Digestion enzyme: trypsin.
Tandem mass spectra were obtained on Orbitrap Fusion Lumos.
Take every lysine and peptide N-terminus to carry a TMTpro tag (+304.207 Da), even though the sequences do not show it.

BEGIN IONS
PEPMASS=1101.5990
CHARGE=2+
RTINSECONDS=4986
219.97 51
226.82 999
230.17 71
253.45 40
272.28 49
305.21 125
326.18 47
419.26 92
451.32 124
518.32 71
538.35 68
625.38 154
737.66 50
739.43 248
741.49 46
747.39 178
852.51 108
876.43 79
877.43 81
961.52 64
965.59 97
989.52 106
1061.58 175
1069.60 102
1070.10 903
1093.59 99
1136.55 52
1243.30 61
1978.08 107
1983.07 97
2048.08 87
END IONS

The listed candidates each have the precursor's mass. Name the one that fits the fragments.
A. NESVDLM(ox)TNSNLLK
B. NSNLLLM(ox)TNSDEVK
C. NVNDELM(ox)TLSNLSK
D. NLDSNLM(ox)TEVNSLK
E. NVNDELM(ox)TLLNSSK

Candidate E: NVNDELM(ox)TLLNSSK. Matching b and y ions: 2 for A, 2 for B, 10 for C, 3 for D and 12 for E.

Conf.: very strong, 99%
Peak identities: 305.21 (whole tag), 419.26 (b1), 451.32 (y1), 518.32 (b2), 538.35 (y2), 625.38 (y3), 739.43 (y4), 747.39 (b4), 852.51 (y5), 876.43 (b5), 877.43 (b5+i), 961.52 (a6), 965.59 (y6), 989.52 (b6), 1069.60 (p-CH4SO^2), 1136.55 (b7)